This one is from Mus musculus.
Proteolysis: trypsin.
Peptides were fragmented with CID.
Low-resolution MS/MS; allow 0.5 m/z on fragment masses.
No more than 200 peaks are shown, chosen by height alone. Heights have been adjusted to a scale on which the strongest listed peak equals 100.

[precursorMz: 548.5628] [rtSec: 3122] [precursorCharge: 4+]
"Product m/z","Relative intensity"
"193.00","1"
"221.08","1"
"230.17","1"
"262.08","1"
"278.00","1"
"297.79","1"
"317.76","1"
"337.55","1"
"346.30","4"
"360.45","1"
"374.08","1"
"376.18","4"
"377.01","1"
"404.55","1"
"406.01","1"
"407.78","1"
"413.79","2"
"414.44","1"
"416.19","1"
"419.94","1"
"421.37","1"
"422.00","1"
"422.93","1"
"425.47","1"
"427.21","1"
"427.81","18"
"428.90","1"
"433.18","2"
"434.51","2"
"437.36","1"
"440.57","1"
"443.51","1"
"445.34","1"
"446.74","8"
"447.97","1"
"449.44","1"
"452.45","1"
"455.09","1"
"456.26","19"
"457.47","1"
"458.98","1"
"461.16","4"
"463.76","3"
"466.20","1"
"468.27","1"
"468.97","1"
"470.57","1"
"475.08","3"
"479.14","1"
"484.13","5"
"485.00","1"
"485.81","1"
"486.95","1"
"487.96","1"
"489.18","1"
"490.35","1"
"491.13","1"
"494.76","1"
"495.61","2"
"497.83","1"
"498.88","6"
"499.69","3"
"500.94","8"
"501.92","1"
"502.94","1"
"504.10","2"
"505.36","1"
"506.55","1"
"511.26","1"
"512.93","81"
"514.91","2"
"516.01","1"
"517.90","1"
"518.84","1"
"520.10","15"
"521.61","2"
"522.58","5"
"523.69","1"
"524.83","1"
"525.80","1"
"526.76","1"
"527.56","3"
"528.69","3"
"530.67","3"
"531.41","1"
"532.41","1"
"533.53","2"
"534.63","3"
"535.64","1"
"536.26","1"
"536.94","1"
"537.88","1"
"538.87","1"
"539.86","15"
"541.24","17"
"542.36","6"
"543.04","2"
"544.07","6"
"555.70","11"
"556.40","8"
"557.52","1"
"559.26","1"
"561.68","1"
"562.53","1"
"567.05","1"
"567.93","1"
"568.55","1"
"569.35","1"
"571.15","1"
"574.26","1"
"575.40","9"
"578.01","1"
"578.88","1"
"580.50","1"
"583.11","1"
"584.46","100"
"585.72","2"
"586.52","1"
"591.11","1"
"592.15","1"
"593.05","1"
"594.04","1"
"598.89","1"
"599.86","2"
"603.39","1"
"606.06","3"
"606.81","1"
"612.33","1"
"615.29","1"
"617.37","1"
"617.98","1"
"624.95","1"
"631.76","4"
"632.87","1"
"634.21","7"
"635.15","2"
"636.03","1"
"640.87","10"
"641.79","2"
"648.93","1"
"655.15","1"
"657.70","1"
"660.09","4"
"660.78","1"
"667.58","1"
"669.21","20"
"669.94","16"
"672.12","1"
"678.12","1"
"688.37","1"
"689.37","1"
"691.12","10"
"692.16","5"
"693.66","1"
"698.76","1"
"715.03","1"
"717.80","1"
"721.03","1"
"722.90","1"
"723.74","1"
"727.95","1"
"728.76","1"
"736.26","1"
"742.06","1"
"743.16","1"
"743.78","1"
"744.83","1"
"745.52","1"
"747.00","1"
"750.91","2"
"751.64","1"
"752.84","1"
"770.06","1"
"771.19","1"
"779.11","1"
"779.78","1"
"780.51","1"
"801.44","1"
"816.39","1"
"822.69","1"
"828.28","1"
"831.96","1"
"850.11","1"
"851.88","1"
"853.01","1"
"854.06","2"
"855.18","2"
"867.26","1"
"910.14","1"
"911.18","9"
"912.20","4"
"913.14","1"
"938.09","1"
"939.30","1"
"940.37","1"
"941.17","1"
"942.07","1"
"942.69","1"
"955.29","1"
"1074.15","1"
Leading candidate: (tmt)-GYAIGYGIGSPHAQTIK(tmt) (near certain, 99%)
Modified residues: a TMT 6/10/11-plex tag on the N-terminus and a TMT 6/10/11-plex tag on K17 | Molecular formula: C95[13C]8H161N23[15N]2O27 | Monoisotopic mass: 2190.2203 Da | Error: +0.8 ppm | Explained intensity: 63% | Bond coverage: 8 of 16
Fragment matches: y9++ or b10++ at 584.46, b8++ at 512.93, y11++ at 669.21, b7++ at 456.26, b6++ or y10+++ at 427.81, b9++ at 541.24, y13+++ at 520.10, y8++ at 555.70, b5+ at 691.12, y10++ at 640.87, b7+ at 911.18, y12+++ at 500.94, y11+++ at 446.74, b4+ at 634.21, prec-H2O++++ at 544.07, b5+ isotope at 692.16, y10-H2O++ at 631.76, b7+ isotope at 912.20, y1+ at 376.18, y6++ at 463.76, b4+ isotope at 635.15, b6+ at 854.06, y1+ isotope at 377.01